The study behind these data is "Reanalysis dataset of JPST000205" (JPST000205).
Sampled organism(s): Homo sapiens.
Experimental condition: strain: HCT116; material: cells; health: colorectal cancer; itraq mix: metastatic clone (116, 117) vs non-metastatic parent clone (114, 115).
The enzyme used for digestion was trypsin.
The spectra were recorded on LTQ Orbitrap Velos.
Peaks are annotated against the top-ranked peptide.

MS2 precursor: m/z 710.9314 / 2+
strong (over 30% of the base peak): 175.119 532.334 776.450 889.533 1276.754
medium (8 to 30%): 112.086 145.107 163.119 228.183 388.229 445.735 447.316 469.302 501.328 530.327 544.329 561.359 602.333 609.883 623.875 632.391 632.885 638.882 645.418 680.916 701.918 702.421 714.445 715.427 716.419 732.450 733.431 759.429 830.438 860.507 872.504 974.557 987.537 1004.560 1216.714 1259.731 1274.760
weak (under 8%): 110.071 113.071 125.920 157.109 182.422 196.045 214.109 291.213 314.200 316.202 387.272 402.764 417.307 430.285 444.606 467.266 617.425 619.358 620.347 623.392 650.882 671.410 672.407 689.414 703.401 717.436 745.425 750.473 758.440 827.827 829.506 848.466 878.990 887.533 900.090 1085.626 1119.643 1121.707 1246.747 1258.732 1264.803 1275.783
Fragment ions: 175.12 (y1 +R); 447.32 (y2 +K[iTRAQ4plex]); 561.36 (y3 +N); 689.41 (y4 +Q); 776.45 (y5 +S); 889.53 (y6 +I); 1004.56 (y7 +D); 417.31 (b1 +[iTRAQ4plex]-K[iTRAQ4plex]); 532.33 (b2 +D); 645.42 (b3 +I); 732.45 (b4 +S); 860.51 (b5 +Q); 974.56 (b6 +N); 1246.75 (b7 +K[iTRAQ4plex]); 623.88 (b7++); 157.11 (y1-H2O); 430.29 (y2-NH3); 544.33 (y3-NH3); 671.41 (y4-H2O); 758.44 (y5-H2O); 759.43 (y5-NH3); 872.50 (y6-NH3); 987.54 (y7-NH3); 714.45 (b4-H2O); 715.43 (b4-NH3); 617.43 (a3); 702.42 (precursor-NH3++); 112.09 (Imm-R-NH3)
Leading candidate: [iTRAQ4plex]-K[iTRAQ4plex]DISQNK[iTRAQ4plex]R
Est. probability: 99%
Next best: none
Error: -2.9 ppm
Backbone bonds with an ion: 7 of 7
Order not fixed by the main ion series: none